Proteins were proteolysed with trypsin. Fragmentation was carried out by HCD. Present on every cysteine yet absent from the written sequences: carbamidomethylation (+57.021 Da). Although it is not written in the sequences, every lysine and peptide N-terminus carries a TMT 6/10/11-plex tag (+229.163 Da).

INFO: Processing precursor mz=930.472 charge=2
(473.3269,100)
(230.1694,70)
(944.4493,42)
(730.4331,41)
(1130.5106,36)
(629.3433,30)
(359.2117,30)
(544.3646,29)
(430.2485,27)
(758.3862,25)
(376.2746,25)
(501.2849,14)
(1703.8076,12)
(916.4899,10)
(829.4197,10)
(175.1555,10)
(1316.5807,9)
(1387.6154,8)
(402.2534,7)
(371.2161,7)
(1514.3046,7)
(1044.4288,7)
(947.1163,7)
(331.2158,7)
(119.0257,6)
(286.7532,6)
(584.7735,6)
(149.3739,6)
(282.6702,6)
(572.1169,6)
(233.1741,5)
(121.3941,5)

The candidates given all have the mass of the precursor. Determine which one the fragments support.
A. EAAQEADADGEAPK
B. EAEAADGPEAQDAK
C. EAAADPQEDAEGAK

It's A: EAAQEADADGEAPK. b and y ions matched: 15 for A, 3 for B and 4 for C.

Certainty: high
Peak identities: {"230.1694": "cleaved tag", "331.2158": "a1", "359.2117": "b1", "376.2746": "y1", "402.2534": "a2", "430.2485": "b2", "473.3269": "y2", "501.2849": "b3", "544.3646": "y3", "629.3433": "b4", "730.4331": "y5", "758.3862": "b5", "829.4197": "b6", "916.4899": "y7", "944.4493": "b7", "1130.5106": "b9", "1316.5807": "b11", "1387.6154": "b12"}